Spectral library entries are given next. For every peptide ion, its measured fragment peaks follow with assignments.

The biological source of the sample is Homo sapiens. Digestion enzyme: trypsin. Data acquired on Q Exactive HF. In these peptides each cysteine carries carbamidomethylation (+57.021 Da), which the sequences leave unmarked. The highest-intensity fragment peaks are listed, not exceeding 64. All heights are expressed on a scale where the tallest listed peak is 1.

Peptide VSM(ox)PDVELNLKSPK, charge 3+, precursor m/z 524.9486
```
Masse 110.071 Int. 0.099
Masse 126.787 Int. 0.077
Masse 129.102 Int. 0.443 "y1-H2O"
Masse 136.039 Int. 0.102
Masse 142.076 Int. 0.073
Masse 143.082 Int. 0.094
Masse 147.113 Int. 0.326 "y1"
Masse 154.049 Int. 0.420
Masse 159.113 Int. 0.324 "a2"
Masse 168.113 Int. 0.120
Masse 185.092 Int. 0.161 "int(SP)"
Masse 187.107 Int. 0.288 "b2"
Masse 200.037 Int. 0.162
Masse 209.340 Int. 0.094
Masse 213.086 Int. 0.706 "int(PD)"
Masse 223.156 Int. 0.071
Masse 224.134 Int. 0.071
Masse 226.153 Int. 0.099 "y2-H2O"
Masse 235.074 Int. 0.312 "int(SM(ox))"
Masse 244.165 Int. 0.497 "y2"
Masse 255.188 Int. 0.096
Masse 312.154 Int. 0.369 "int(PDV)"
Masse 331.199 Int. 0.673 "y3"
Masse 441.194 Int. 0.171 "int(PDVE)"
Masse 441.586 Int. 0.123
Masse 459.294 Int. 0.099 "y4"
Masse 514.310 Int. 0.090 "y9²⁺"
Masse 528.688 Int. 0.100
Masse 611.834 Int. 0.091 "y11-NH3²⁺"
Masse 620.352 Int. 1.000 "y11²⁺"
Masse 686.416 Int. 0.383 "y6"
Masse 799.505 Int. 0.168 "y7"
Masse 928.546 Int. 0.335 "y8"
Masse 1027.610 Int. 0.136 "y9"
Masse 1174.791 Int. 0.093
Masse 1239.688 Int. 0.132 "y11"
```
Confidence: 99%